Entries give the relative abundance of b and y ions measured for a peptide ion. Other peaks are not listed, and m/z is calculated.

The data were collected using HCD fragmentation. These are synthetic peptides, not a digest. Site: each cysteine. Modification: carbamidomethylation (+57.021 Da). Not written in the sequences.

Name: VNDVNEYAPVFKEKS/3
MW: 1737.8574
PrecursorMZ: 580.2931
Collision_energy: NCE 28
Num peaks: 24
106.050 2 y1
214.119 45 b2
234.145 9 y2
329.146 82 b3
363.187 6 y3
417.740 82 y7^2+
428.214 10 b4
453.258 19 y8^2+
491.282 13 y4
534.790 21 y9^2+
542.257 4 b5
599.311 15 y10^2+
638.351 32 y5
656.333 84 y11^2+
671.299 27 b6
705.867 35 y12^2+
737.419 8 y6
763.380 85 y13^2+
820.402 82 y14^2+
834.472 100 y7
905.509 33 y8
1068.572 24 y9
1197.615 4 y10
1311.658 7 y11

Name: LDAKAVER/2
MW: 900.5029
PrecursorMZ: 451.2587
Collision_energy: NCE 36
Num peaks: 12
175.119 22 y1
229.118 25 b2
300.155 2 b3
301.685 17 y5^2+
304.162 5 y2
337.203 16 y6^2+
394.717 15 y7^2+
403.230 18 y3
474.267 100 y4
602.362 24 y5
673.399 30 y6
788.426 25 y7

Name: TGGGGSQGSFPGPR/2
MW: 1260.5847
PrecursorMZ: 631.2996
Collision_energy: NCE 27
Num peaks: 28
159.076 13 b2
175.119 2 y1
216.098 12 b3
272.172 5 y2
273.119 13 b4
329.193 13 y3
330.141 10 b5
417.173 7 b6
423.217 4 y8^2+
426.246 100 y4
466.733 3 y9^2+
495.244 2 y10^2+
523.754 6 y11^2+
545.231 12 b7
552.265 26 y12^2+
573.314 31 y5
580.776 18 y13^2+
602.253 2 b8
660.346 20 y6
689.285 5 b9
717.368 93 y7
836.353 7 b10
845.426 39 y8
932.458 23 y9
989.480 17 y10
1046.501 10 y11
1103.523 9 y12
1160.544 2 y13

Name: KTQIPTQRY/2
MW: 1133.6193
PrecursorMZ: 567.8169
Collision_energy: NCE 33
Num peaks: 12
230.150 5 b2
332.674 2 y5^2+
338.182 1 y2
358.208 5 b3
466.241 3 y3
471.293 7 b4
477.280 3 b8^2+
567.289 5 y4
664.341 100 y5
777.425 19 y6
905.484 30 y7
1006.532 35 y8

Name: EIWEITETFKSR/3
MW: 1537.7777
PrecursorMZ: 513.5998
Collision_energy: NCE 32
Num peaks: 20
175.119 11 y1
243.134 24 b2
262.151 19 y2
269.161 2 y4^2+
319.685 17 y5^2+
384.206 16 y6^2+
390.246 22 y3
429.213 10 b3
434.730 98 y7^2+
491.272 88 y8^2+
537.314 33 y4
555.793 77 y9^2+
558.256 1 b4
638.362 67 y5
648.833 44 y10^2+
767.405 52 y6
868.452 100 y7
981.536 48 y8
1110.579 16 y9
1149.546 1 b9

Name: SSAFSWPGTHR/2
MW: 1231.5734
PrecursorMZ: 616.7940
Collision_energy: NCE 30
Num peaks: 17
175.071 4 b2
175.119 7 y1
246.108 12 b3
284.154 3 y5^2+
312.178 2 y2
377.193 4 y6^2+
393.177 4 b4
420.709 2 y7^2+
470.247 6 y4
480.209 4 b5
494.243 4 y8^2+
529.762 3 y9^2+
567.300 100 y5
753.379 27 y6
840.411 47 y7
987.480 17 y8
1058.517 5 y9

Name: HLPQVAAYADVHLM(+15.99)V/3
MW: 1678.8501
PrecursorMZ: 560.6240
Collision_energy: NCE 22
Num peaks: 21
118.086 25 y1
238.634 9 b4^2+
288.169 36 b5^2+
323.687 100 b6^2+
359.206 53 b7^2+
440.737 18 b8^2+
476.262 56 b4
482.234 31 y8^2+
515.265 8 y4
517.752 20 y9^2+
575.330 64 b5
614.333 14 y5
646.367 38 b6
717.404 81 b7
729.360 39 y6
781.893 11 b14^2+
800.397 72 y7
880.468 9 b8
963.460 54 y8
1034.498 55 y9
1105.535 11 y10

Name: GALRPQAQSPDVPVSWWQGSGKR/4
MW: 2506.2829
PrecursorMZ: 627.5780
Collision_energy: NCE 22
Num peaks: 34
129.066 3 b2
242.150 2 b3
347.703 14 b7^2+
398.251 8 b4
411.733 33 b8^2+
429.891 5 y11^3+
455.249 57 b9^2+
503.775 1 b10^2+
504.289 2 y5
533.607 61 y14^3+
546.273 2 y9^2+
561.289 3 b11^2+
562.618 17 y15^3+
595.807 2 y10^2+
605.304 3 y16^3+
610.823 6 b12^2+
628.983 1 y17^3+
632.347 1 y6
644.333 36 y11^2+
693.867 8 y12^2+
694.399 17 b7
704.020 5 y19^3+
751.381 9 y13^2+
752.399 3 b15^2+
756.054 5 y20^3+
793.749 18 y21^3+
799.907 100 y14^2+
818.427 1 y7
822.458 12 b8
843.423 49 y15^2+
907.453 3 y16^2+
909.490 24 b9
942.971 2 y17^2+
1287.659 3 y11

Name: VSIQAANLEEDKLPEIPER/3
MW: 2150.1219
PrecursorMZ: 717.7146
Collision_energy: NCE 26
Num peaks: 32
175.119 3 y1
187.108 16 b2
300.192 2 b3
370.701 16 y6^2+
401.214 14 y3
427.243 2 y7^2+
428.250 8 b4
491.290 2 y8^2+
499.287 4 b5
514.298 8 y4
548.803 2 y9^2+
570.325 2 b6
613.325 4 y10^2+
643.341 2 y5
677.846 6 y11^2+
706.375 3 b13^2+
734.388 6 y12^2+
740.394 62 y6
791.410 18 y13^2+
826.928 45 y14^2+
853.478 8 y7
862.447 100 y15^2+
926.494 73 b9
981.573 3 y8
983.018 29 y17^2+
1026.534 31 y18^2+
1096.600 2 y9
1170.564 1 b11
1225.642 5 y10
1298.659 1 b12
1354.685 2 y11
1411.743 2 b13